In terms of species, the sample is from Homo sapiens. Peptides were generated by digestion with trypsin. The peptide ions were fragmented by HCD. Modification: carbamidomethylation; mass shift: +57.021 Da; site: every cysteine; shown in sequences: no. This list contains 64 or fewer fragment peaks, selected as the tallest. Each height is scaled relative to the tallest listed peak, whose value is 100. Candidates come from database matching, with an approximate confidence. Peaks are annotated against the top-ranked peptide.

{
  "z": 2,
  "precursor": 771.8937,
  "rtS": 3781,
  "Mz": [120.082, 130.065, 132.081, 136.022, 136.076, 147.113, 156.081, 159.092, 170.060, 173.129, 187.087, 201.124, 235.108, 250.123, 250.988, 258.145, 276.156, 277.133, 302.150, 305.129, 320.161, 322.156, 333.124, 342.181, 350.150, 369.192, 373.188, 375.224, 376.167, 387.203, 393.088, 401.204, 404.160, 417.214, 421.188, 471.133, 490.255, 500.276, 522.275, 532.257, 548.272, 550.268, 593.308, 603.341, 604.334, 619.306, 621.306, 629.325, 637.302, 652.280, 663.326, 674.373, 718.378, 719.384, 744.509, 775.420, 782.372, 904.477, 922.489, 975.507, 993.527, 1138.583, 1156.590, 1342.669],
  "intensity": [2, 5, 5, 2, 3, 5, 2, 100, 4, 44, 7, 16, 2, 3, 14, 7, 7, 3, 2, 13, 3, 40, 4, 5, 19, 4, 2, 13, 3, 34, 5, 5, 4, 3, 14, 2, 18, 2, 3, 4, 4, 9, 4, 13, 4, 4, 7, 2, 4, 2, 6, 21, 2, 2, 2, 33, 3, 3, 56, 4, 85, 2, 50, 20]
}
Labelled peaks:
y1 +K	147.113
y2 +E	276.156
y3 +V	375.224
y4 +D	490.255
y5 +L	603.341
y6 +A	674.373
y7 +T	775.420
y8 +F	922.489
y9 +A	993.527
y10 +Y	1156.590
y11 +W	1342.669
b2 +SI	201.124
b3 +W	387.203
b4 +Y	550.268
b5 +A	621.306
y2-H2O	258.145
y8-H2O	904.477
y9-H2O	975.507
y10-H2O	1138.583
y11-NH3++	663.326
b3-H2O	369.192
b4-H2O	532.257
a2	173.129
a4	522.275
a5	593.308
int YA	235.108
int AFT-H2O	302.150
int AFT	320.161
int WY-CO	322.156
int WY	350.150
int TALD	401.204
int WYA	421.188
Imm-F	120.082
Imm-Y	136.076
Imm-W	159.092
Shortlist:
1) SIWYAFTALDVEK, probability 99%
Molecular formula: C74H107N15O21 | Matched intensity: 85% | Backbone bonds with an ion: 11 of 12 | Organism: Homo sapiens | Observed mass: 1541.773 Da